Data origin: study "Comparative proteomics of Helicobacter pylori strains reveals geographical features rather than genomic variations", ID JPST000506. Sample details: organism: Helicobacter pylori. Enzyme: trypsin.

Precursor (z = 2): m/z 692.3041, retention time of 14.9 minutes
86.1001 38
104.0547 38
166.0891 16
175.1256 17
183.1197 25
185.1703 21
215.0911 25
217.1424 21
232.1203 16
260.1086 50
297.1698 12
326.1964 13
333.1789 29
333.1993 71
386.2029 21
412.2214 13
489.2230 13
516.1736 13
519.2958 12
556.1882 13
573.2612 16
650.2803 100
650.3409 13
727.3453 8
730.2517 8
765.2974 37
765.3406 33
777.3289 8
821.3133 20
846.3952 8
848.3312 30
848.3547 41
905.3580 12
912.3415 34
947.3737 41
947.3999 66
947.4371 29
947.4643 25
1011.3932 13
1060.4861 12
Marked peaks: 175.13 -> y1 | 333.18 -> y3 | 650.28 -> y6 | 765.34 -> y7 | 912.34 -> y8 | 1011.39 -> y9 | 260.11 -> b3 | 848.35 -> y8-CH4SO | 947.40 -> y9-CH4SO | 1060.49 -> y10-CH4SO | 232.12 -> a3 | 104.05 -> imm(M)
Proposed sequence: GAMIVM(ox)DMADSAR
Conf.: 0.99
Mods: oxidation on M6; Formula: C54H94N16O20S3; Monoisotopic mass: 1382.5992 Da; Intensity explained: 44%; Cleavages seen: 7 of 12; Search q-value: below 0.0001; Source protein: Flagellin B (flaB, Q07911); Organism: Helicobacter pylori